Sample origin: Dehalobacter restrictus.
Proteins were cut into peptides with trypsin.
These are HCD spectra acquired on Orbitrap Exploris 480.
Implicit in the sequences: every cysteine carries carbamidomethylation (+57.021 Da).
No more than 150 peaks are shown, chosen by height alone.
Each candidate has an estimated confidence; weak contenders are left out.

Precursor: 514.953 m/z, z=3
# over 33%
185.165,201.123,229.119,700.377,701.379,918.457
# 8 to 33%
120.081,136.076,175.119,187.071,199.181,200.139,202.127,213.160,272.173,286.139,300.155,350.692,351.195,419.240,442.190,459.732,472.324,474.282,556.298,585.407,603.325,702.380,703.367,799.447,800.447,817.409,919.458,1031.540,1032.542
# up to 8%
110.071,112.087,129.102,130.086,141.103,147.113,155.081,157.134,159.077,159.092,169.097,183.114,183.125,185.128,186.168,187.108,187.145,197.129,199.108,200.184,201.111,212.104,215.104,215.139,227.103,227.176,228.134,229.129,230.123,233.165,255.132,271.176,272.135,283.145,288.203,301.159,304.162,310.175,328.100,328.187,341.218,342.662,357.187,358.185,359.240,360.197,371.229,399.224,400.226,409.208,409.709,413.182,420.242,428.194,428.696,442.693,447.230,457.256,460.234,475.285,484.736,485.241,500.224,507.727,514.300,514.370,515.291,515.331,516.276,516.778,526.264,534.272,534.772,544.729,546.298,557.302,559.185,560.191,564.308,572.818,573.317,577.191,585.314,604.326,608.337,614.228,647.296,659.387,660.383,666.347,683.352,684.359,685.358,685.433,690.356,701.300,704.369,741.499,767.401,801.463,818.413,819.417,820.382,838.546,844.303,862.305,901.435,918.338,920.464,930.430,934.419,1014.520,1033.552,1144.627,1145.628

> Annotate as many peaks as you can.
175.12 = y1 | 272.17 = y2 | 419.24 = y3 | 556.30 = y4 | 703.37 = y5 | 817.41 = y6 | 409.21 = y6^2+ | 918.46 = y7 | 459.73 = y7^2+ | 1031.54 = y8 | 1144.63 = y9 | 572.82 = y9^2+ | 608.34 = y10^2+ | 213.16 = b2 | 328.19 = b3 | 399.22 = b4 | 901.44 = y7-17 | 1014.52 = y8-17 | 564.31 = y9-17^2+ | 310.18 = b3-18 | 185.17 = a2 | 371.23 = a4 | 286.14 = internal VDA | 300.16 = internal DAL | 500.22 = internal TNFH | 110.07 = imm(H) | 112.09 = imm(R-17) | 120.08 = imm(F) | 186.17 = a2 13C | 301.16 = internal DAL 13C | 400.23 = b4 13C | 409.71 = y6^2+ 13C | 420.24 = y3 13C | 460.23 = y7^2+ 13C | 557.30 = y4 13C | 573.32 = y9^2+ 13C | 704.37 = y5 13C | 818.41 = y6 13C | 819.42 = y6 13C2 | 919.46 = y7 13C | 920.46 = y7 13C2 | 1032.54 = y8 13C | 1033.55 = y8 13C2 | 1145.63 = y9 13C

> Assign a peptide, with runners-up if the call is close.
IVDALITNFHFPR (prob. 99%)

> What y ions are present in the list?
y1, y2, y3, y4, y5, y6, y7, y8, y9 and y10.

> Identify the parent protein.
S-adenosylmethionine:tRNA ribosyltransferase-isomerase (queA, A0A857DIJ4), residues 294 to 306.

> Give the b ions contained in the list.
b2, b3 and b4.